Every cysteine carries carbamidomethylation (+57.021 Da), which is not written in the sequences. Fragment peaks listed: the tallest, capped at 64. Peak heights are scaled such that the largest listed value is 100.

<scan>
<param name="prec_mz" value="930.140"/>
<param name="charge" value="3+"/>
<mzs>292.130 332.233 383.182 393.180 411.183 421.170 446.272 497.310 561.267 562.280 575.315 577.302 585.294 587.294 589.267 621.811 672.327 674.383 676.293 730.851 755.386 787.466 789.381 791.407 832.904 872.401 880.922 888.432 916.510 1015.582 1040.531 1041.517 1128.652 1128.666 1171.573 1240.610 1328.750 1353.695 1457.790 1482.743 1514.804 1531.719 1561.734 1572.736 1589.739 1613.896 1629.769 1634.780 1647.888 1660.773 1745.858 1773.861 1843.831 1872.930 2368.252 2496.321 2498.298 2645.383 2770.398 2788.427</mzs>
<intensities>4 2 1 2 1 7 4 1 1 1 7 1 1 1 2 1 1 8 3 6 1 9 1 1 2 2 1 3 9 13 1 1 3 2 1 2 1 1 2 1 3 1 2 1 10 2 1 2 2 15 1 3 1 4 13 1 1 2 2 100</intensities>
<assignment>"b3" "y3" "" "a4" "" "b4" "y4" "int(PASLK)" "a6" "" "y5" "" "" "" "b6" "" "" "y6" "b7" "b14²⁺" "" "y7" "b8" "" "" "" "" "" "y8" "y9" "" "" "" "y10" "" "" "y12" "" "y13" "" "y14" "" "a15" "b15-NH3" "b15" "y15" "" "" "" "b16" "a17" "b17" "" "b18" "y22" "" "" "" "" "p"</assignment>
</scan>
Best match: SGFEPASLKEEVGEEAIVELVENGKK - near certain
Elemental formula: C122H198N30O44
Intensity explained: 85%
Backbone bonds with an ion: 18 of 25
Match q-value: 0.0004
From protein: Myosin-9 (MYH9, P35579)
Protein positions: 39-64
Organism: Homo sapiens
Order not shown by the fragments: S1-F3, P5-A6, K9-E11, G24-K26

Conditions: The analysed material came from Homo sapiens. Recorded for this sample: strain: Caco-2; material: cells. The proteins were cleaved with trypsin. The mass spectrometer was Q Exactive. Where isotope peaks gave a fragment's charge, it was converted to its singly charged m/z.